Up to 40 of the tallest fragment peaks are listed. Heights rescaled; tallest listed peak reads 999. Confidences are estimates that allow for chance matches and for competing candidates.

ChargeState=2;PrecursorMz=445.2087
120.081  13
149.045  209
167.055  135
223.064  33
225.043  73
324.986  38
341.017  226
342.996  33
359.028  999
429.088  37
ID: AFNMHNR
Match confidence: 0.60
Precursor neutral mass: 888.403 Da
Assignments:
m/z 120.08: immonium F

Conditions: The peptides come from proteins digested with trypsin. Recorded on Orbitrap Fusion. The peak lists were processed by MaxQuant, which moves fragments of known charge to their 1+ m/z.